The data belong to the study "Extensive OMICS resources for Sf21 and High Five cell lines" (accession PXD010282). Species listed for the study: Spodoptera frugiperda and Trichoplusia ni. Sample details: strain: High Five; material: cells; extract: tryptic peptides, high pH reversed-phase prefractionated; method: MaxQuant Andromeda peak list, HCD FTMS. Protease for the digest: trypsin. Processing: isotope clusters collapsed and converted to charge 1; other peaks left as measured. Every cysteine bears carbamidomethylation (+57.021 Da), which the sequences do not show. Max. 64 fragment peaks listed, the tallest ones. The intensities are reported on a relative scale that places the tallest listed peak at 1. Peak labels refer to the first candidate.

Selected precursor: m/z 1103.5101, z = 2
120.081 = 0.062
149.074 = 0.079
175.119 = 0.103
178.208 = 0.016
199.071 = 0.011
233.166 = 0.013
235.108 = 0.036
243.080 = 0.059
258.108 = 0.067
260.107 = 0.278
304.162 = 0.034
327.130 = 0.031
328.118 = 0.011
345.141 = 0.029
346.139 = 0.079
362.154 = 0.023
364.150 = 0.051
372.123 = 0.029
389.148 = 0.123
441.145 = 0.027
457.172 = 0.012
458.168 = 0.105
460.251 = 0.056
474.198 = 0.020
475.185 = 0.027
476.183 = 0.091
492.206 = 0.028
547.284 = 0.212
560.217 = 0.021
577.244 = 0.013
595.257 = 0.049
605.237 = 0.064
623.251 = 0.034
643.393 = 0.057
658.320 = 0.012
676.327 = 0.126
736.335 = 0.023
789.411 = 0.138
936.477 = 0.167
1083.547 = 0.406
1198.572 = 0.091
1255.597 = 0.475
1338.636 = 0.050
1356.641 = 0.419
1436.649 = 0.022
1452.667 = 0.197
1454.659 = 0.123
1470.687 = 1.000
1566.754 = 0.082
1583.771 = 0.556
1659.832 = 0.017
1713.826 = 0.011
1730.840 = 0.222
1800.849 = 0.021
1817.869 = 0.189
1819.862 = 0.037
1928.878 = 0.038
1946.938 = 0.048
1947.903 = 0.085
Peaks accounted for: {"175.119": "y1 +R", "304.162": "y2 +E", "460.251": "y4 +GV", "547.284": "y5 +S", "676.327": "y6 +E", "789.411": "y7 +L", "936.477": "y8 +F", "1083.547": "y9 +F", "1198.572": "y10 +D", "1255.597": "y11 +G", "1356.641": "y12 +T", "1470.687": "y13 +N", "1583.771": "y14 +I", "1730.840": "y15 +F", "1817.869": "y16 +S", "260.107": "b2 +MQ", "389.148": "b3 +E", "476.183": "b4 +S", "623.251": "b5 +F", "736.335": "b6 +I", "658.320": "y6-H2O", "1338.636": "y12-H2O", "1452.667": "y13-H2O", "1566.754": "y14-NH3", "1713.826": "y15-NH3", "1800.849": "y16-NH3", "243.080": "b2-NH3", "372.123": "b3-NH3", "458.168": "b4-H2O", "605.237": "b5-H2O", "595.257": "a5", "235.108": "internal SF", "258.108": "internal QE", "327.130": "internal QES-H2O", "345.141": "internal QES", "346.139": "internal ESF-H2O", "364.150": "internal ESF", "492.206": "internal QESF", "120.081": "imm F"}
ID: MQESFINTGDFFLESGVER - 99%
Modifications: none | Elemental formula: C97H144N24O33S | Calculated monoisotopic mass: 2205.0048 Da | Mass error: +0.4 ppm | Explained intensity: 89% | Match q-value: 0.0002 | Protein match: 1-acyl-sn-glycerol-3-phosphate acyltransferase gamma-like (LOC113502539, A0A7E5WGW5) | Position in protein: 298-316 | Organism: Trichoplusia ni | Observed mass: 2205.006 Da